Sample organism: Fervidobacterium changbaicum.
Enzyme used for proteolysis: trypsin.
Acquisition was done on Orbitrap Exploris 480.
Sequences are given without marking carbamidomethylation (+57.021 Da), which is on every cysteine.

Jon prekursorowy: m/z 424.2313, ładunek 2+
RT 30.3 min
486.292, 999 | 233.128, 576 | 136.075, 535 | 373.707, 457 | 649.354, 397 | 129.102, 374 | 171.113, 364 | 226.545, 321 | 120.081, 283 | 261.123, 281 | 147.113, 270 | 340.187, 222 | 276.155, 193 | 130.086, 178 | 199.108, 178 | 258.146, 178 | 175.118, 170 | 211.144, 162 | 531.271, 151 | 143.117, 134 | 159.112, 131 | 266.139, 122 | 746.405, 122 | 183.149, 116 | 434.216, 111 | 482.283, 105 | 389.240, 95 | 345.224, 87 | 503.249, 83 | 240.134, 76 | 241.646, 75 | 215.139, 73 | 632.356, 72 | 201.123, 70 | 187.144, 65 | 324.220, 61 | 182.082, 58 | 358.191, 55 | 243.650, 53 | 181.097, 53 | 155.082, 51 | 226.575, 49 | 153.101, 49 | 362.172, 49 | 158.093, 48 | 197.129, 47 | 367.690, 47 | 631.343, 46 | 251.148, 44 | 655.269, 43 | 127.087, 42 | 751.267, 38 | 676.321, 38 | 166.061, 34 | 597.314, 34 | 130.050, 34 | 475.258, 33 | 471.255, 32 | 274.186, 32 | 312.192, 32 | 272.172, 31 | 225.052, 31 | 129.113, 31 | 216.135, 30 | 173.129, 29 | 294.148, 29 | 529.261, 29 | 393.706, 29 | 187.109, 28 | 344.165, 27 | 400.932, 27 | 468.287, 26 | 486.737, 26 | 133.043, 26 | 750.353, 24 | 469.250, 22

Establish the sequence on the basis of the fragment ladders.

Precursor at m/z 424.2313 and 2+, hence neutral mass 846.448 Da.

With water plus a proton (19.018) as the starting point, the y ladder from the C-terminus reads:
y1 147.113: +128.095 = K
y2 276.155: +129.042 = E
y3 389.240: +113.085 = L/I
y4 486.292: +97.052 = P
y5 649.354: +163.062 = Y
y6 746.405: +97.051 = P
Final y -> MH+: 101.05 = T

b series, N-terminal residue first, counted from a proton (1.007):
b2 199.108: +198.101 = possibly P + T (order not shown)
b3 362.172: +163.064 = Y

Sequence matched: TPYPLEK (theoretical mass 846.449 Da). Caveat: nothing in these steps tells L from I.

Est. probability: 0.99
Peak annotations: 129.102 is y_1-H2O; 130.086 is y_1-NH3; 136.075 is Y immonium; 147.113 is y_1; 171.113 is a_2; 181.097 is b_2-H2O; 183.149 is int. PL-CO; 199.108 is b_2; 211.144 is int. PL; 233.128 is int. PY-CO; 243.650 is y_4 2+; 258.146 is y_2-H2O; 261.123 is int. PY; 276.155 is y_2; 340.187 is int. PLE; 362.172 is b_3; 373.707 is y_6 2+; 389.240 is y_3; 468.287 is y_4-H2O; 486.292 is y_4; 503.249 is int. YPLE; 631.343 is y_5-H2O; 649.354 is y_5; 746.405 is y_6